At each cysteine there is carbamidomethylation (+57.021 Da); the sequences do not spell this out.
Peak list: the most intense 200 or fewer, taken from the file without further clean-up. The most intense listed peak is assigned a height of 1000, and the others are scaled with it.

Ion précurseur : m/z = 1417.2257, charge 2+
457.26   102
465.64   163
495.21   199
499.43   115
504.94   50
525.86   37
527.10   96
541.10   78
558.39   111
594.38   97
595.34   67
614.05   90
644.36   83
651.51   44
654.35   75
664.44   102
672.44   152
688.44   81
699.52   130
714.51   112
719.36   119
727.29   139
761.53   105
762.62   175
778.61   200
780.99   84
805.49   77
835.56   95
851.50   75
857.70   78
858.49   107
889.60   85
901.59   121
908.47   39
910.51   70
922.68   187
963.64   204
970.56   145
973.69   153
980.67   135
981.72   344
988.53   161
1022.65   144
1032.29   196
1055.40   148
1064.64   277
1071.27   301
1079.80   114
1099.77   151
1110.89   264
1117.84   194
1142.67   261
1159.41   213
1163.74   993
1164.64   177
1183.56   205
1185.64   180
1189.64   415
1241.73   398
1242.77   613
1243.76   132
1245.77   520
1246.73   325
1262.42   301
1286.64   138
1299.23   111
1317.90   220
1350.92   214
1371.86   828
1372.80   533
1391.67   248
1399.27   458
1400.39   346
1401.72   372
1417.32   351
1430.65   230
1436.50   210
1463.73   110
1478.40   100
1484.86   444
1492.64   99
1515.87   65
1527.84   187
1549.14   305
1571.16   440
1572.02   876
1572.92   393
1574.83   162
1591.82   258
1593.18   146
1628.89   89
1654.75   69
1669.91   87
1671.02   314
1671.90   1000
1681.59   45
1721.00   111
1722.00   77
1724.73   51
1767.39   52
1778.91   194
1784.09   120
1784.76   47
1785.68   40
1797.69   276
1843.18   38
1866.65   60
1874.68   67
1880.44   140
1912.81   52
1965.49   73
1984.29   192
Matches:
1. LSQAVMYGAEIVSIEGNFDEALEIVK[Label:13C(6)15N(2)] | fairly confident
Mods: a heavy SILAC label on K26
Chemical formula: C120[13C]6H201N27[15N]2O42S
Precursor mass error: +0.8 ppm
Explained intensity: 33%
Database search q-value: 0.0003
Measured neutral mass: 2832.437 Da
Fragment matches:
1185.64  y10
1242.77  y11
1371.86  y12
1484.86  y13
1572.02  y14
1671.02  y15
1784.09  y16
1984.29  y18
499.43  b5
1163.74  b11
1591.82  b15
1245.77  b12-NH3
1574.83  b15-NH3
1022.65  a10
1164.64  b11 iso1
1243.76  y11 iso1
1246.73  b12-NH3 iso1
1372.80  y12 iso1
1572.92  y14 iso1

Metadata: Taxonomy: Staphylococcus aureus subsp. aureus str. Newman. The sample was digested using trypsin. Fragment masses are of low resolution, good to about 0.5 m/z.